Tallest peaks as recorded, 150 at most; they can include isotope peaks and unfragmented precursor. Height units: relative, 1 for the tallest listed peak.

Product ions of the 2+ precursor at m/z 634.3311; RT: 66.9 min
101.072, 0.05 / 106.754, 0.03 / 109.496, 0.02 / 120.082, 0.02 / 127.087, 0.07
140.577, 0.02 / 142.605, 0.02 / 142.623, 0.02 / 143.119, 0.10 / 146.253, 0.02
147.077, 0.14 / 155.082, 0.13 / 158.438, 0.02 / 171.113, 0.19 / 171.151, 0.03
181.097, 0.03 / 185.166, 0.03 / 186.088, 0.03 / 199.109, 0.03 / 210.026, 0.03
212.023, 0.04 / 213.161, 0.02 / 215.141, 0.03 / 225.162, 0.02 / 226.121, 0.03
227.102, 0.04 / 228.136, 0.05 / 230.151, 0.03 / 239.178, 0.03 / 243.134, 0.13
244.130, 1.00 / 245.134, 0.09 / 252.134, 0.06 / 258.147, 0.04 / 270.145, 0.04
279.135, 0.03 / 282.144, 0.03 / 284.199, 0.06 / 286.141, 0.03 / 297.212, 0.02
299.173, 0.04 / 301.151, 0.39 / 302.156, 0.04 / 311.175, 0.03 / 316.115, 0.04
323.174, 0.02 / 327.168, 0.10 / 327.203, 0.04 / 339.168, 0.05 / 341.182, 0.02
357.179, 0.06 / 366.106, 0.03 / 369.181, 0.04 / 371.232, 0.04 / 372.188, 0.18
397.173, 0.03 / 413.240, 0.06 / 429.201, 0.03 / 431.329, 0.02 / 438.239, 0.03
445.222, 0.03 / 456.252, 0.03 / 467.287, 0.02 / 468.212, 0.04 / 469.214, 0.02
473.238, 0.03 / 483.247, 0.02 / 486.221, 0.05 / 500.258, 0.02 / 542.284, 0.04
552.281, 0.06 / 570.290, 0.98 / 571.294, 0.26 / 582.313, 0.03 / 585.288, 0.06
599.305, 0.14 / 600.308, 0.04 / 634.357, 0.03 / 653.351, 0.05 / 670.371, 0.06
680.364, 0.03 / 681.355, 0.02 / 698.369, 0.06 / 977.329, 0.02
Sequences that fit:
1. AVLEEGVPTAGPQ (0.99)
Mods: none | Mass error: +1.6 ppm | Protein: Vesicle-fusing ATPase (AXG93_1847s1450, A0A176VH70) | Protein positions: 452-464 | Neutral mass: 1266.648 Da | Termini: one end was not made by the enzyme | Stretches of unproven order: A1-V2
Fragment annotation:
244.130 → y2
570.290 → y6
301.151 → y3
571.294 → y6+i
171.113 → b2
372.188 → y4
599.305 → b6
147.077 → y1
155.082 → internal GP
243.134 → internal LE
143.119 → a2
327.168 → internal PTAG
245.134 → y2+i
127.087 → internal GP-CO
698.369 → b7
413.240 → b4
552.281 → y6-H2O
252.134 → internal PTA-H2O
284.199 → b3
101.072 → imm(Q)
270.145 → internal PTA
227.102 → y2-NH3
316.115 → internal EEG
542.284 → b5
302.156 → y3+i
600.308 → b6+i
185.166 → internal VL-CO
215.141 → internal LE-CO
286.141 → internal EGV
473.238 → y5
429.201 → internal LEEG
680.364 → b7-H2O
226.121 → y2-H2O
181.097 → internal PT-H2O
199.109 → internal PT
213.161 → internal VL

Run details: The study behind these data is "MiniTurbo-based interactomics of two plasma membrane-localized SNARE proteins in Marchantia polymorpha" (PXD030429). Sample: Marchantia polymorpha. Digestion enzyme: trypsin. The peptide ions were fragmented by HCD; the mass spectrometer was Q Exactive.